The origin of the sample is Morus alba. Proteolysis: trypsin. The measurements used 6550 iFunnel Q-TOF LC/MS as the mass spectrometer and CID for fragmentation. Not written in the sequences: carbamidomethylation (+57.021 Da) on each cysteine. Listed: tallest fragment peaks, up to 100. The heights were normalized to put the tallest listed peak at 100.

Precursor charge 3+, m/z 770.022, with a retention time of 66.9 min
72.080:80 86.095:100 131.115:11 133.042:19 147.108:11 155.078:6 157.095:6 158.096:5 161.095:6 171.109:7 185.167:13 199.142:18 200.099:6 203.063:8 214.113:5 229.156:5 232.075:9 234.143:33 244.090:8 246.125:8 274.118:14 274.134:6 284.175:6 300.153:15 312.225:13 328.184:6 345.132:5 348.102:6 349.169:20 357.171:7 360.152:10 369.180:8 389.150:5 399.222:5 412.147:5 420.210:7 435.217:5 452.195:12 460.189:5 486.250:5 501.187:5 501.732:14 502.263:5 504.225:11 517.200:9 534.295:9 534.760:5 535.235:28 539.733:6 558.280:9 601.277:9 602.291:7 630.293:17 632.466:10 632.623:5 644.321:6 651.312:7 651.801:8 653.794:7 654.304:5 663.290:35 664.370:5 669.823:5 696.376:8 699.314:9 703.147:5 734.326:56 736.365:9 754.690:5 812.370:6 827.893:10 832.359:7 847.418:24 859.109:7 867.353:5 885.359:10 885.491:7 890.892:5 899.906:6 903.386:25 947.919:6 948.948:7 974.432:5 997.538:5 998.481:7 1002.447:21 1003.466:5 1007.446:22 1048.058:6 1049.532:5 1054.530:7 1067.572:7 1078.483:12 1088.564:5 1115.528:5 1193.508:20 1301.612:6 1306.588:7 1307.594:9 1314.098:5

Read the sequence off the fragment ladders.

Precursor: m/z 770.022; charge: 3+; neutral mass: 2307.044 Da.

For the y series, read from the C-terminus and start from water plus a proton (19.018):
y2 234.143: +215.125 = maybe K + S; order not shown
y3 349.169: +115.026 = D
y4 420.210: +71.041 = A
y5 535.235: +115.025 = D
y6 663.290: +128.055 = Q
y7 734.326: +71.036 = A
y8 847.418: +113.092 = L/I
y9 1007.446: +160.028 = C(+57.02)
y10 1078.483: +71.037 = A
y11 1193.508: +115.025 = D
y12 1306.588: +113.080 = L/I
Interval from the last y ion to the full peptide (MH+): 1001.46 = an unassigned stretch

In the b series, reading runs from the N-terminus and begins at a proton (1.007):
b2 274.118: +273.111 = maybe C(+57.02) + L/I, or S + W; order not shown
b3 389.150: +115.032 = D
b4 517.200: +128.050 = Q
b5 630.293: +113.093 = L/I
b7 832.359: +202.066 = maybe A + M, or D + S; order not shown
b8 903.386: +71.027 = A
b9 1002.447: +99.061 = V
b10 1115.528: +113.081 = L/I

Partial sequence: (273.111 Da)DQL(202.066 Da)AVLDACLAQDAD(215.125 Da). Leu and Ile weigh the same, so both are written L.

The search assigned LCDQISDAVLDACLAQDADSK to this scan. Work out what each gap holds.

LC(cam) accounts for the 273.111 gap (calc. 273.115).
SD accounts for the 202.066 gap (calc. 202.059).
SK accounts for the 215.125 gap (calc. 215.127).
Its calculated mass is 2307.036 Da, and the precursor gives 2307.044.

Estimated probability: 0.99
Ions assigned: 86.095 -> imm(L/I), 72.080 -> imm(V), 734.326 -> y(7), 663.290 -> y(6), 234.143 -> y(2), 535.235 -> y(5), 903.386 -> b(8), 847.418 -> y(8), 1007.446 -> y(9), 1002.447 -> b(9), 1193.508 -> y(11), 349.169 -> y(3), 133.042 -> imm(C(cam)), 630.293 -> b(5), 300.153 -> internal-LDA, 274.118 -> b(2), 1078.483 -> y(10), 504.225 -> y(9)(2+), 232.075 -> internal-AC, 517.200 -> b(4), 1307.594 -> y(12) iso1, 699.314 -> b(6)-18, 203.063 -> internal-SD, 244.090 -> internal-DQ, 246.125 -> a(2), 832.359 -> b(7), 602.291 -> a(5), 420.210 -> y(4), 653.794 -> y(12)(2+), 1306.588 -> y(12), 1301.612 -> b(12), 328.184 -> internal-VLD, 1115.528 -> b(10), 399.222 -> internal-DAVL, 389.150 -> b(3)